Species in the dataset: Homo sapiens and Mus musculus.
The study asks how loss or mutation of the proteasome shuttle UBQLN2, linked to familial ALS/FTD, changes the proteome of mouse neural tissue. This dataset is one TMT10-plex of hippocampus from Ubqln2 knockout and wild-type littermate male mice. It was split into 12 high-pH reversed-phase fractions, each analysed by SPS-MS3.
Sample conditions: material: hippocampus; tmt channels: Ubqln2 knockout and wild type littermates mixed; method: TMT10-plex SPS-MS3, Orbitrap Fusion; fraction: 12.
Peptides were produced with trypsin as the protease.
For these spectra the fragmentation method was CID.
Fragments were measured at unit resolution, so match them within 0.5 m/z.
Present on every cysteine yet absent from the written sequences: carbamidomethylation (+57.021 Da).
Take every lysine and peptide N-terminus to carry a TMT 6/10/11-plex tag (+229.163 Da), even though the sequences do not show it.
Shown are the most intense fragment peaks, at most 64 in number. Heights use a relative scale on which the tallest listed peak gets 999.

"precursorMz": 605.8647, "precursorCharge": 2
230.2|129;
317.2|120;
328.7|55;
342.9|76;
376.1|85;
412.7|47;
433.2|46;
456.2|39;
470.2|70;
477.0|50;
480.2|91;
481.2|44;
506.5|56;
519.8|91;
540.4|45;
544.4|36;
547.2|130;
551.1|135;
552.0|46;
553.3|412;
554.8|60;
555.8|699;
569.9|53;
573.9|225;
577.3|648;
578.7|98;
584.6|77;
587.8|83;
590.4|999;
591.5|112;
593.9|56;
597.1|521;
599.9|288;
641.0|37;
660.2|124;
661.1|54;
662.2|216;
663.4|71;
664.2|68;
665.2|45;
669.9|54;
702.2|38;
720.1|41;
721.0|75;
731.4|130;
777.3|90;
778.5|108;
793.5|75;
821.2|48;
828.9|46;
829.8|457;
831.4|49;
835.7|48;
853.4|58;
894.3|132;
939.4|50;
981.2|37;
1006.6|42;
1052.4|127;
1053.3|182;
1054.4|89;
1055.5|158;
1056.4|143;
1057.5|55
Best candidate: SYALNGK [99%]
Mods: only the fixed ones; Bonds covered: 6 of 6; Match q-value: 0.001; Protein match: Regulator of microtubule dynamics protein 3 (Rmdn3, Q3UJU9); Protein's organism: Mus musculus
Peaks accounted for:
mz,ion
317.2,b1
376.1,y1
433.2,y2
480.2,b2
547.2,y3
551.1,b3
552.0,b3 M+1
597.1,prec-H2O++
660.2,y4
661.1,y4 M+1
731.4,y5
778.5,b5
894.3,y6